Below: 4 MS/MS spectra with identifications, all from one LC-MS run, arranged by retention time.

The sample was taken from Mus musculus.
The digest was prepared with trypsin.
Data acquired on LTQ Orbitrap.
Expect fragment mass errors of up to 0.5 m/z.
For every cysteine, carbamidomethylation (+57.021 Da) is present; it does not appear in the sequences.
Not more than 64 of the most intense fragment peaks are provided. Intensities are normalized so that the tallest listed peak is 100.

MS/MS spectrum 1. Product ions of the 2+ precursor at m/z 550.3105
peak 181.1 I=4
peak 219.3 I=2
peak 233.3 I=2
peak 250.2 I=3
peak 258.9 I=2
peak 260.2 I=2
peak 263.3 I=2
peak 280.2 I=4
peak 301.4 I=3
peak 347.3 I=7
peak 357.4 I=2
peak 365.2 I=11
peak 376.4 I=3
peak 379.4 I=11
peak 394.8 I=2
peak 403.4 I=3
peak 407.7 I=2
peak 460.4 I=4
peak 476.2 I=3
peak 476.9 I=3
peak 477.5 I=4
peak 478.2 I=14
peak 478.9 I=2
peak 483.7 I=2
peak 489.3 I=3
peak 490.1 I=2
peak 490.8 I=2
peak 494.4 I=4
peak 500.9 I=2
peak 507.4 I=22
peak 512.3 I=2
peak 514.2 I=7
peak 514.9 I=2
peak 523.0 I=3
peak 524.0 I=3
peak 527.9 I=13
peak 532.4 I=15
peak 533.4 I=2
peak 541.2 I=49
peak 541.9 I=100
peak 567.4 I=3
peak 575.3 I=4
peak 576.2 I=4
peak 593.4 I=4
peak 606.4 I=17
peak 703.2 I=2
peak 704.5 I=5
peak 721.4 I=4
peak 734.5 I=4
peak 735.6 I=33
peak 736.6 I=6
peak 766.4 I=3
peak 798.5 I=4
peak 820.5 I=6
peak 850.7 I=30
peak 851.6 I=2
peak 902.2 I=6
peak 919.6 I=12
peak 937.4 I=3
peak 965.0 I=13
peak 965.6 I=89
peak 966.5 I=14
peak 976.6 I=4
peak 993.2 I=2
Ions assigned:
* 181.1 = y1 +R[+6.0201]
* 280.2 = y2 +V
* 379.4 = y3 +V
* 507.4 = y4 +Q
* 606.4 = y5 +V
* 735.6 = y6 +E
* 850.7 = y7 +D
* 965.6 = y8 +D
* 250.2 = b2 +K[+6.0201]D
* 365.2 = b3 +D
* 494.4 = b4 +E
* 593.4 = b5 +V
* 721.4 = b6 +Q
* 820.5 = b7 +V
* 919.6 = b8 +V
* 263.3 = y2-NH3
* 233.3 = b2-NH3
* 347.3 = b3-H2O
* 476.2 = b4-H2O
* 575.3 = b5-H2O
* 704.5 = b6-NH3
* 541.2 = parent-H2O^2+
* 736.6 = y6 isotope
* 851.6 = y7 isotope
* 966.5 = y8 isotope
ID: K[+6.0201]DDEVQVVR[+6.0201]
Reliability: 99%

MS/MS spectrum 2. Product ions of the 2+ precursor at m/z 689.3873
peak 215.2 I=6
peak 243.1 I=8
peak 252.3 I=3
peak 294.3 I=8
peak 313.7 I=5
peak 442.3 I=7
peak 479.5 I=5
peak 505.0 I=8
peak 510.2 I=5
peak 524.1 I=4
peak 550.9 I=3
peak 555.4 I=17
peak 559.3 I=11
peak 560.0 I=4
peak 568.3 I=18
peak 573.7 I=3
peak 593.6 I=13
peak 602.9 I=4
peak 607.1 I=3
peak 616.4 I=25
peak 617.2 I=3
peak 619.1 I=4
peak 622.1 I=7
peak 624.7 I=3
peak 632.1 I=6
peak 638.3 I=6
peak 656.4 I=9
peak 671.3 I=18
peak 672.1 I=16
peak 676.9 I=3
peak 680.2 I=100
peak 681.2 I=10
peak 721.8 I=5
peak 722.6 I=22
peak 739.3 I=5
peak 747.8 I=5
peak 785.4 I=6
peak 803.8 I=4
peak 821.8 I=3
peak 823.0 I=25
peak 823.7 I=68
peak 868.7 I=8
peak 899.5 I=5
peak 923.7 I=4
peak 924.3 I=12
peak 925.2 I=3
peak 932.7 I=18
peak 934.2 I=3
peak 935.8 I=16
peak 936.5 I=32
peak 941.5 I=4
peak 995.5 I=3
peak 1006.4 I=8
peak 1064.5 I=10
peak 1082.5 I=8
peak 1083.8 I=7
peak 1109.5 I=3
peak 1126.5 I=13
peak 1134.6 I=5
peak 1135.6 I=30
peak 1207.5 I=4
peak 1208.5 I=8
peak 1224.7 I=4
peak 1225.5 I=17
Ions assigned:
* 252.3 = y2 +VK[+6.0201]
* 479.5 = y4 +NI
* 593.6 = y5 +N
* 722.6 = y6 +E
* 823.7 = y7 +T
* 936.5 = y8 +L
* 1064.5 = y9 +Q
* 1135.6 = y10 +A
* 568.3 = y10^2+
* 243.1 = b2 +LE
* 442.3 = b4 +AQ
* 555.4 = b5 +L
* 656.4 = b6 +T
* 785.4 = b7 +E
* 899.5 = b8 +N
* 1126.5 = b10 +NI
* 1225.5 = b11 +V
* 559.3 = y10-H2O^2+
* 638.3 = b6-H2O
* 995.5 = b9-H2O
* 1109.5 = b10-NH3
* 1207.5 = b11-H2O
* 1208.5 = b11-NH3
* 215.2 = a2
* 680.2 = parent-H2O^2+
ID: LEAQLTENNIVK[+6.0201]
Reliability: 99%

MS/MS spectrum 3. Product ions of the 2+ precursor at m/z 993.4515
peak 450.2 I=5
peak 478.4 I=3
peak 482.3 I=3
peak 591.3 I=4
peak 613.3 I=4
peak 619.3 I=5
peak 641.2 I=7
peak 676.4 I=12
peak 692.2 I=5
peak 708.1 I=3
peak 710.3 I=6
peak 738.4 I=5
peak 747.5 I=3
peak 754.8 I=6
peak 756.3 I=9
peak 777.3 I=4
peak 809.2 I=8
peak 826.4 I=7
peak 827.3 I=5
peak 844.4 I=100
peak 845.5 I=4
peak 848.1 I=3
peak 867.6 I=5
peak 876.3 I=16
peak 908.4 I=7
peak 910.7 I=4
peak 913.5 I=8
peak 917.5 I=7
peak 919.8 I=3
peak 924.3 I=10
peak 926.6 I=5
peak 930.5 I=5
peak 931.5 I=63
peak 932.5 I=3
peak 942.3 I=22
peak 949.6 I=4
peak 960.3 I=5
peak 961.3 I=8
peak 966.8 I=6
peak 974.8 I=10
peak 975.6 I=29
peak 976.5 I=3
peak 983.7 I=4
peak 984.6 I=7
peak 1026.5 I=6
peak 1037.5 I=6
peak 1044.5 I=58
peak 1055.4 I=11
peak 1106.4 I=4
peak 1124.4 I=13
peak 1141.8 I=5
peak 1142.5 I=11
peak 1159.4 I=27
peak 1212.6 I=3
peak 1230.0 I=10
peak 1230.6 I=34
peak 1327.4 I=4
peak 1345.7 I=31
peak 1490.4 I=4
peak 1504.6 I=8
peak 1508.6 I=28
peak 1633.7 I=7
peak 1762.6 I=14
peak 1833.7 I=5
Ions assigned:
* 482.3 = y4
* 619.3 = y5 +H
* 676.4 = y6 +G
* 844.4 = y8 +PA
* 931.5 = y9 +S
* 1044.5 = y10 +L
* 1159.4 = y11 +D
* 1230.6 = y12 +A
* 1345.7 = y13 +D
* 1508.6 = y14 +Y
* 754.8 = y14^2+
* 848.1 = y15^2+ +W
* 876.3 = y16^2+ +G
* 919.8 = y17^2+ +S
* 641.2 = b5
* 756.3 = b6 +D
* 942.3 = b8 +AD
* 1055.4 = b9 +L
* 1142.5 = b10 +S
* 1504.6 = b14
* 1633.7 = b15 +E
* 1762.6 = b16 +E
* 1833.7 = b17 +A
* 826.4 = y8-H2O
* 1026.5 = y10-H2O
* 1212.6 = y12-H2O
* 738.4 = b6-H2O
* 809.2 = b7-H2O
* 924.3 = b8-H2O
* 1037.5 = b9-H2O
* 1124.4 = b10-H2O
* 450.2 = a4
* 613.3 = a5
* 984.6 = parent-H2O^2+
* 845.5 = y8 isotope
* 932.5 = y9 isotope
ID: FSGWYDADLSPAGHEEAK[+6.0201]
Reliability: 99%

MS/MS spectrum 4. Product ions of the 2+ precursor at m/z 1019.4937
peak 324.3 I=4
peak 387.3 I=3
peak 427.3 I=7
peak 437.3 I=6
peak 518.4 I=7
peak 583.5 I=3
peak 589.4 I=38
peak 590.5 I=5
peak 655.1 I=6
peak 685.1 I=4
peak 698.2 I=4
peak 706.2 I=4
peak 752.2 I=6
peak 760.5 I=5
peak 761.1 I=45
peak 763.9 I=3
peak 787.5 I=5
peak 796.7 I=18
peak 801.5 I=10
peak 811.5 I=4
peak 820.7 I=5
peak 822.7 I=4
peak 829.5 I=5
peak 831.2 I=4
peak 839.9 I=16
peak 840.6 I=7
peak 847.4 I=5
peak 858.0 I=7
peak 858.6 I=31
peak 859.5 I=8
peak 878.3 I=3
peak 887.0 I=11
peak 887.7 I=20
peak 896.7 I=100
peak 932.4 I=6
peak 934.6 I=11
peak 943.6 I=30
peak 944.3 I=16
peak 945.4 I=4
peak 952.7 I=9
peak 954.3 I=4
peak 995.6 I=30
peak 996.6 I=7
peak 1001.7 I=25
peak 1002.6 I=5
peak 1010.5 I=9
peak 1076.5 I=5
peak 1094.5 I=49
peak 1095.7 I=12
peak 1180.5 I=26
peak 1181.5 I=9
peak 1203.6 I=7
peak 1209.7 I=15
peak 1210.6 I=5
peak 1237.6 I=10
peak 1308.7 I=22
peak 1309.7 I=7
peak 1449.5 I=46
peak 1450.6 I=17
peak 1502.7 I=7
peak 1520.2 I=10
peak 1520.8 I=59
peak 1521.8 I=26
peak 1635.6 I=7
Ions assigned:
* 589.4 = y4
* 801.5 = y6 +PD
* 858.6 = y7 +G
* 995.6 = y8 +H
* 1094.5 = y9 +V
* 1209.7 = y10 +D
* 1308.7 = y11 +V
* 655.1 = y11^2+
* 1520.8 = y13 +PD
* 761.1 = y13^2+
* 796.7 = y14^2+ +A
* 839.9 = y15^2+ +S
* 896.7 = y16^2+ +I
* 518.4 = b5
* 829.5 = b8 +PDV
* 1180.5 = b11 +DVH
* 1237.6 = b12 +G
* 1449.5 = b14 +PD
* 887.0 = b16^2+ +WH
* 943.6 = b17^2+ +L
* 840.6 = y7-H2O
* 1076.5 = y9-H2O
* 1502.7 = y13-H2O
* 787.5 = y14-H2O^2+
* 887.7 = y16-H2O^2+
* 811.5 = b8-H2O
* 934.6 = b17-H2O^2+
* 1010.5 = parent-H2O^2+
* 590.5 = y4 isotope
* 859.5 = y7 isotope
* 996.6 = y8 isotope
* 1095.7 = y9 isotope
* 1181.5 = b11 isotope
* 1210.6 = y10 isotope
* 1309.7 = y11 isotope
* 1450.6 = b14 isotope
* 1521.8 = y13 isotope
ID: MDISAPDVDVHGPDWHLK[+6.0201]
Reliability: 99%